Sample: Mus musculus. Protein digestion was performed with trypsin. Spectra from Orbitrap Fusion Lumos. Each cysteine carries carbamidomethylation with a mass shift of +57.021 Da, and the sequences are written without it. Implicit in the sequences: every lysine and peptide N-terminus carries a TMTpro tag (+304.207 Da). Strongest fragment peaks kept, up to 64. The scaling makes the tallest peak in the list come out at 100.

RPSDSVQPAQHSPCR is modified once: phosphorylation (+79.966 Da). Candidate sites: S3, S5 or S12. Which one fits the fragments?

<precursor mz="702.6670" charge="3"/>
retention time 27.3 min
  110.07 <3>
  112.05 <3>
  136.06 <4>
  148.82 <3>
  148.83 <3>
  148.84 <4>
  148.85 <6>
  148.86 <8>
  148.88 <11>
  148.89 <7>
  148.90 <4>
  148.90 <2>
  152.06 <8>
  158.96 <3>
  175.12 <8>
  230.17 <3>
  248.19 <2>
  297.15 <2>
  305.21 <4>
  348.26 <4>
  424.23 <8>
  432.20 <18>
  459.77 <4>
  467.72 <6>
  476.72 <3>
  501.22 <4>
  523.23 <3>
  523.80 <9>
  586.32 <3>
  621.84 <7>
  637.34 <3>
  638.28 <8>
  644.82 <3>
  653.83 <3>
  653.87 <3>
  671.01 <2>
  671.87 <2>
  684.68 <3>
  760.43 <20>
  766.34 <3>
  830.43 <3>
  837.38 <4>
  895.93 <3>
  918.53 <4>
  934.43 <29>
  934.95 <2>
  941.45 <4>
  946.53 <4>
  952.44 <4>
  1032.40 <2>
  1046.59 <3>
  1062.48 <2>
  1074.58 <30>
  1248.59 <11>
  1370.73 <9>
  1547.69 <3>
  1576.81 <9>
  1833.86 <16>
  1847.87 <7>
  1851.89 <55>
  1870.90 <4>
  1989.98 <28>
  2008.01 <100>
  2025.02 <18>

The ions b(5)^2+ at 424.23, b(7) at 1074.58 and b(10) at 1370.73 fit S12 and not S5. b(4) at 760.43, b(7) at 1074.58 and b(10) at 1370.73 can be explained by S12 but not by S3. The modification resides on S12; written in full, RPSDSVQPAQHS[Phospho]PCR.

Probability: 99%
Assigned peaks:
b(7)	1074.58
y(8)-H3PO4	934.43
b(4)	760.43
y(3)	432.20
y(11)-H3PO4	1248.59
b(12)-H3PO4	1576.81
b(10)	1370.73
y(1)	175.12
y(5)-H3PO4	638.28
b(5)^2+	424.23
b(9)^2+	621.84
y(8)-H3PO4^2+	467.72
a(6)	918.53
b(6)	946.53
whole tag	305.21
y(4)-H3PO4	501.22
y(7)-H3PO4	837.38
b(5)-NH3	830.43
y(6)-H3PO4	766.34
a(7)	1046.59
y(14)-H3PO4	1547.69
imm. H	110.07
b(8)^2+	586.32
y(8)	1032.40
y(9)-H3PO4	1062.48
internal QPA	297.15